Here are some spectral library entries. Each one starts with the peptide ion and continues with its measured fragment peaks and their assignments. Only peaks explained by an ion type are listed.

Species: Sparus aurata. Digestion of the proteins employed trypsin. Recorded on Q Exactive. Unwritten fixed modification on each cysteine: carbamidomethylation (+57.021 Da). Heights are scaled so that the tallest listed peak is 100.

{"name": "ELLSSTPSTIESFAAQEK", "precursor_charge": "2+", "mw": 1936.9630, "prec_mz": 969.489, "peak_list": {"147.112": [3, "y1"], "215.138": [19, "a2"], "225.122": [5, "b2-H2O"], "243.133": [18, "b2"], "258.144": [3, "y2-H2O"], "330.165": [5, "int(IES)"], "338.206": [6, "b3-H2O"], "356.216": [6, "b3"], "425.236": [3, "b4-H2O"], "475.250": [6, "y4"], "546.286": [4, "y5"], "654.330": [10, "y12^2+"], "695.843": [5, "y13-H2O^2+"], "763.365": [3, "y7-NH3"], "780.381": [4, "y7"], "909.427": [4, "y8"], "1123.556": [4, "y10"], "1210.590": [7, "y11"], "1307.648": [100, "y12"], "1408.681": [5, "y13"], "1495.718": [4, "y14"], "1582.750": [11, "y15"]}}
Probability: 0.99

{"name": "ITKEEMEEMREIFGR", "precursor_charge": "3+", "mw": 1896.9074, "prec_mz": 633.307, "peak_list": {"158.091": [13, "y1-NH3"], "175.118": [21, "y1"], "187.143": [40, "a2"], "197.127": [8, "b2-H2O"], "215.138": [27, "b2"], "359.187": [6, "int(TKE)"], "454.739": [19, "y7^2+"], "472.275": [5, "b4"], "492.291": [4, "y4"], "519.262": [5, "y8^2+"], "561.929": [21, "y13^3+"], "583.781": [5, "y9^2+"], "584.284": [5, "b5-NH3"], "595.611": [16, "y14^3+"], "595.946": [19, "y14^3+ isotope"], "621.331": [4, "y5"], "649.300": [18, "y10^2+"], "704.814": [5, "y11-H2O^2+"], "705.314": [6, "y11-NH3^2+"], "713.822": [42, "y11^2+"], "732.352": [6, "b6"], "769.338": [12, "y12-H2O^2+"], "778.342": [100, "y12^2+"], "842.390": [52, "y13^2+"], "884.398": [5, "y14-NH3^2+"], "892.914": [36, "y14^2+"]}}
Probability: 0.90

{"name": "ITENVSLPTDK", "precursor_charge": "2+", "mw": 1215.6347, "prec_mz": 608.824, "peak_list": {"84.045": [27, "immonium E-H2O"], "84.081": [22, "immonium K-NH3"], "86.097": [100, "immonium L/I"], "87.055": [4, "immonium N"], "88.039": [3, "immonium D"], "102.055": [22, "immonium E"], "129.102": [27, "y1-H2O"], "130.086": [12, "y1-NH3"], "147.112": [26, "y1"], "187.143": [26, "a2"], "197.127": [18, "b2-H2O"], "215.138": [31, "b2"], "262.138": [9, "y2"], "314.133": [5, "int(PTD)"], "326.169": [6, "b3-H2O"], "345.138": [6, "int(TEN)"], "363.185": [3, "y3"], "442.227": [8, "y4-H2O"], "460.238": [45, "y4"], "573.322": [6, "y5"], "660.352": [22, "y6"], "759.420": [19, "y7"], "873.463": [11, "y8"], "985.484": [3, "y9-NH3"], "1002.505": [11, "y9"], "1103.556": [5, "y10"]}}
Probability: 0.99

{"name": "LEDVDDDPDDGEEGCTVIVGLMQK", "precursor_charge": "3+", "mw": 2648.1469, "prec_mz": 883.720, "peak_list": {"183.112": [8, "int(TV-H2O)"], "185.091": [11, "int(DP-CO)"], "185.164": [8, "int(VI-CO)"], "187.070": [16, "int(GE)"], "187.107": [16, "int(DV-CO)"], "201.122": [14, "int(TV)"], "213.086": [9, "int(DP)"], "213.158": [12, "int(VI)"], "215.101": [11, "int(DV)"], "215.138": [30, "a2"], "243.133": [35, "b2"], "257.159": [13, "y2-H2O"], "258.143": [25, "y2-NH3"], "260.105": [18, "int(MQ)"], "270.180": [12, "int(IVG)"], "275.170": [20, "y2"], "302.151": [9, "int(GLM)"], "328.112": [21, "int(DDP)"], "346.086": [10, "int(DDD)"], "358.158": [54, "b3"], "385.134": [8, "int(PDDG)"], "406.210": [37, "y3"], "429.232": [18, "a4"], "443.139": [8, "int(DDDP)"], "445.155": [9, "int(DVDD)"], "457.228": [16, "b4"], "514.176": [18, "int(PDDGE)"], "519.294": [16, "y4"], "572.249": [18, "b5"], "576.314": [100, "y5"], "643.218": [23, "int(PDDGEE)"], "675.381": [72, "y6"], "687.279": [23, "b6"], "784.297": [15, "b7-H2O"], "788.466": [90, "y7"], "802.305": [51, "b7"], "887.534": [26, "y8"], "988.580": [26, "y9"], "1129.415": [11, "b10"], "1148.617": [7, "y10"], "1186.434": [7, "b11"], "1205.632": [17, "y11"], "1315.475": [16, "b12"], "1334.683": [7, "y12"], "1501.535": [9, "b14"], "1744.612": [11, "b16-H2O"]}}
Probability: 0.99